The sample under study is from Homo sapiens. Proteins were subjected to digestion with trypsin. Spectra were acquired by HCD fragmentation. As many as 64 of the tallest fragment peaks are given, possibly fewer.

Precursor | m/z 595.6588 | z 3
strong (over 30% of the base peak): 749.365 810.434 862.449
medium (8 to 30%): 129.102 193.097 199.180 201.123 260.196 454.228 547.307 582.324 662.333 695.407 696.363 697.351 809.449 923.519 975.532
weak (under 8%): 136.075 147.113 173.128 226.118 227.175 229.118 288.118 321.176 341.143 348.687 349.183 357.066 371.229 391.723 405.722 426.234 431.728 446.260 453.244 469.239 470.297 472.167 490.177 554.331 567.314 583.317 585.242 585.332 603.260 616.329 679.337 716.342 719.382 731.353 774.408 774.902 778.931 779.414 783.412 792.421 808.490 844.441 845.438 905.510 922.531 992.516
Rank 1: DLKPQN[+0.9840]LLISDTGELK
Reliability: probable, 90%
Other candidates: DLKPQ[+0.9840]NLLISDTGELK [unlikely, 10%]
The peaks do not settle the modification site.
PTMs: deamidation on N6; Formula: C78H133N19O28; Calculated mass: 1783.9567 Da; Explained intensity: 77%; Cleavages seen: 11 of 15
Matched peaks for the first candidate: {"147.113": "y(1)", "260.196": "y(2)", "446.260": "y(4)", "547.307": "y(5)", "662.333": "y(6)", "749.365": "y(7)", "862.449": "y(8)", "431.728": "y(8)++", "975.532": "y(9)", "778.931": "y(14)++", "229.118": "b(2)", "582.324": "b(5)", "697.351": "b(6)", "349.183": "b(6)++", "810.434": "b(7)", "405.722": "b(7)++", "923.519": "b(8)", "129.102": "y(1)-H2O", "371.229": "y(3)-H2O", "731.353": "y(7)-H2O", "844.441": "y(8)-H2O", "679.337": "b(6)-H2O", "792.421": "b(7)-H2O", "905.510": "b(8)-H2O", "201.123": "a(2)", "554.331": "a(5)", "199.180": "int LL-CO", "226.118": "int PQ", "227.175": "int LL", "288.118": "int TGE", "341.143": "int PQN[+0.9840]", "454.228": "int PQN[+0.9840]L", "469.239": "int KPQN[+0.9840]", "567.314": "int PQN[+0.9840]LL"}